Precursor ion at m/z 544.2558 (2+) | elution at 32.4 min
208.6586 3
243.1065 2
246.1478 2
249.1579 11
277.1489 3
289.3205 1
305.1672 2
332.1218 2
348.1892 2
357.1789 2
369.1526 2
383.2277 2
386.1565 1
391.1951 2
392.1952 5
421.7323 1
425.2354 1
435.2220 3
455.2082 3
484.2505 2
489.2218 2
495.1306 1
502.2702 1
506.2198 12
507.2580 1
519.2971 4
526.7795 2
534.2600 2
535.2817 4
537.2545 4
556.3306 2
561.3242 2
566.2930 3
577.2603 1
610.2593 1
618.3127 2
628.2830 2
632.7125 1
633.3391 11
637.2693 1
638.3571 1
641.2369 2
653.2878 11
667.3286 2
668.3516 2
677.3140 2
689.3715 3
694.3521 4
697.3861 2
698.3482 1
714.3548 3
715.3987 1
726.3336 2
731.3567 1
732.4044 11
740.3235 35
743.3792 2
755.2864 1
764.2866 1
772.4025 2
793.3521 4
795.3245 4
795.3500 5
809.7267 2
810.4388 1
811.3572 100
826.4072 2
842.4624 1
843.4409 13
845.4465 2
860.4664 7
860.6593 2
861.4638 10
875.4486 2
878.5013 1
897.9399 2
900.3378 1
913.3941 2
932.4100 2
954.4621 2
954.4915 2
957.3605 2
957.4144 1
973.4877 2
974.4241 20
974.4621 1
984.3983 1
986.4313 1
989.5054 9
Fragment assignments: 391.1951 (y3), 506.2198 (y4), 653.2878 (y5), 740.3235 (y6), 811.3572 (y7), 974.4241 (y8), 348.1892 (b3), 435.2220 (b4), 913.3941 (b8), 793.3521 (y7-18), 249.1579 (a2)
Leading candidate: LYASFDSER
Confidence: almost certain
Modified residues: none
Chemical formula: C48H70N12O17
Share of listed intensity explained: 50%
Protein: Outer membrane cobalamin receptor protein (SAMN05444388_102490, A0A1M5JE59)
Protein positions: 300-308
Taxon: Flavobacterium johnsoniae
Residues whose order the peaks leave open: S7-E8
Probable second peptide in the scan: VEQVNQLMK [z=2] - 357.1789 (b3), 519.2971 (y4), 633.3391 (y5), 698.3482 (b6), 732.4044 (y6), 860.4664 (y7), 989.5054 (y8)

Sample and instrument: The biological source of the sample is Flavobacterium johnsoniae. Outer membrane or OMV proteins digested by FASP with trypsin; nanoLC (C18 Aurora 25 cm, 60 min gradient) on timsTOF Pro with DDA-PASEF. Recorded for this sample: medium: CYE medium. Proteolysis: trypsin. Note that the instrument was timsTOF Pro.